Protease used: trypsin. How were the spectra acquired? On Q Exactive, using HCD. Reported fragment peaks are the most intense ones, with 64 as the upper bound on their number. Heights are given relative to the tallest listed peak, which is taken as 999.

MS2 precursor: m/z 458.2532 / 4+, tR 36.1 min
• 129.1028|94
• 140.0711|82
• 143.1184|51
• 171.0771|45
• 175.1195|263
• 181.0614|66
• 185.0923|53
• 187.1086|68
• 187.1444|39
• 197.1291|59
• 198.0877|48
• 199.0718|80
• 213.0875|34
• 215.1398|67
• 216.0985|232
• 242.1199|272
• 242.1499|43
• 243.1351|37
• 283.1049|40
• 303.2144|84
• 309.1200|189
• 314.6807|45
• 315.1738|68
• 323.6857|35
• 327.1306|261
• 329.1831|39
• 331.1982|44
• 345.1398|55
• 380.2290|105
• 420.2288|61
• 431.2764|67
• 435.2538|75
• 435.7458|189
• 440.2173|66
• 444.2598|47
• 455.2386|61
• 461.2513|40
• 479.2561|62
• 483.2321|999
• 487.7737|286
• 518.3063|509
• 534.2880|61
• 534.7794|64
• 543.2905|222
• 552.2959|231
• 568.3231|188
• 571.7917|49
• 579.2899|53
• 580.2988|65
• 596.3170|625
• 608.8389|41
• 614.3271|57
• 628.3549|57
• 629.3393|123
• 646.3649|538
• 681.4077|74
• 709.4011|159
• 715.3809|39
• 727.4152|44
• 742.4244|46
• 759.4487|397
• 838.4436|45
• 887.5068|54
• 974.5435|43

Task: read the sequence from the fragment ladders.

For the precursor at m/z 458.2532 in charge state 4+, the neutral mass is 1828.984 Da.

y fragments, read from the C-terminus, starting with one water and one proton (19.018):
y1 175.1195: +156.1017 = R
y2 303.2144: +128.0949 = K
y3 431.2764: +128.0620 = Q
y4 518.3063: +87.0299 = S
y5 646.3649: +128.0586 = Q
y6 759.4487: +113.0838 = L/I
y7 887.5068: +128.0581 = Q
y8 974.5435: +87.0367 = S
MH+ - last y ion: 855.45 = an unresolved gap

In the b series, reading runs from the N-terminus and begins at a proton (1.007):
b 345.1398: +344.1325 = an unresolved gap
b 614.3271: +269.1873 = a gap (could be L/I + R, in either order)
b 727.4152: +113.0881 = L/I

Between the cleavages of b 727.4152 and y 974.5435, by the precursor mass: 129.04 = E

What the steps support is [344.1325 Da][269.1873 Da]LESQLQSQKR; they leave the rest open. Mass does not tell L from I, so L stands for either.

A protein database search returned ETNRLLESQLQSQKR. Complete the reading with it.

ETN accounts for the 344.1325 gap (calc. 344.133).
RL accounts for the 269.1873 gap (calc. 269.185).
Its calculated mass is 1828.976 Da, and the precursor gives 1828.984.

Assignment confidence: secure, 99%
Peak labels: {"175.12": "y1", "198.09": "int. TN-H2O", "213.09": "b2-H2O", "215.14": "int. LE-CO", "216.10": "int. TN", "242.12": "b4-H2O++", "242.15": "int. QL", "243.14": "int. LE", "303.21": "y2", "314.68": "y5-H2O++", "315.17": "y5-NH3++", "323.69": "y5++", "327.13": "b3-H2O", "329.18": "int. SQL", "345.14": "b3", "380.23": "y6++", "431.28": "y3", "435.25": "y7-H2O++", "435.75": "y7-NH3++", "444.26": "y7++", "479.26": "y8-NH3++", "483.23": "b4-H2O", "487.77": "y8++", "518.31": "y4", "543.29": "y9-H2O++", "552.30": "y9++", "596.32": "b5-H2O", "608.84": "y10++", "614.33": "b5", "628.35": "y5-H2O", "629.34": "y5-NH3", "646.36": "y5", "709.40": "b6-H2O", "727.42": "b6", "742.42": "y6-NH3", "759.45": "y6", "838.44": "b7-H2O", "887.51": "y7", "974.54": "y8"}